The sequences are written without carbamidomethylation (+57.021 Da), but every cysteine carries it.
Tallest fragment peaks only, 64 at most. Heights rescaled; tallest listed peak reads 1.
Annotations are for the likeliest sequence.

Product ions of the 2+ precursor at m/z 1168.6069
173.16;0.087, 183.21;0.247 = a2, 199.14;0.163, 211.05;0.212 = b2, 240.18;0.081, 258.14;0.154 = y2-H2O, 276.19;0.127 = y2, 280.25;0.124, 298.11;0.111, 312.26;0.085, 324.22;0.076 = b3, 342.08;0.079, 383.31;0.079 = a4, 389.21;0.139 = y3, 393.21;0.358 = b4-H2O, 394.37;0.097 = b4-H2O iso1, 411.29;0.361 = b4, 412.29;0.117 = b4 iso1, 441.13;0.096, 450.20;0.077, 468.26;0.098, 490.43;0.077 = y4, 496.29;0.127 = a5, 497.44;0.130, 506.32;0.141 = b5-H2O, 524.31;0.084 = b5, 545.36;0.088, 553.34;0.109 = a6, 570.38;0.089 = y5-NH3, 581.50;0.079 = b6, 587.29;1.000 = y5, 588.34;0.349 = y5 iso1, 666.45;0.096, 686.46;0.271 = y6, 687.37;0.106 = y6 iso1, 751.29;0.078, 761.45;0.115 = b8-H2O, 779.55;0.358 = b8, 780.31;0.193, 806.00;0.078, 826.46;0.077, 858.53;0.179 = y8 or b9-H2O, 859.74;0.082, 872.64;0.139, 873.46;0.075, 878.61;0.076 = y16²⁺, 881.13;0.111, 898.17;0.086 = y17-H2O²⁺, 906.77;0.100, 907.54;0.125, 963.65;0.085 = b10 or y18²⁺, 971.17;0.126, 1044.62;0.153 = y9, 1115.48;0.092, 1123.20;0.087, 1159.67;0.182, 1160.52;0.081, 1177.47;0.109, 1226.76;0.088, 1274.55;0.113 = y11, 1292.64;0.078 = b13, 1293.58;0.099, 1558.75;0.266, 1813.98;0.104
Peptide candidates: {"IPLSLGPTPSVDDWGDVPTLEK": 0.99}
Elemental formula: C106H166N24O35
Theoretical neutral mass: 2335.1947 Da
Error: +1.9 ppm
Matched intensity: 61%
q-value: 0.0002

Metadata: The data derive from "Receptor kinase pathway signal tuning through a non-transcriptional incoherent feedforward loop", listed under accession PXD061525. Organism(s): Arabidopsis thaliana. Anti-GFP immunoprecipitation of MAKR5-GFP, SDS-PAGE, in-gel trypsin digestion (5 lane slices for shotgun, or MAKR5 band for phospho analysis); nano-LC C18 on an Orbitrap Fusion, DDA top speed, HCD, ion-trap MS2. Recorded for this sample: treatment: mock; material: seedlings; time: 2 h treatment; extract: anti-GFP immunoprecipitate, MAKR5 gel band 60-100 kDa. Digestion was done with trypsin. Note that the instrument was Orbitrap Fusion. MS2 resolution: low (0.5 m/z tolerance).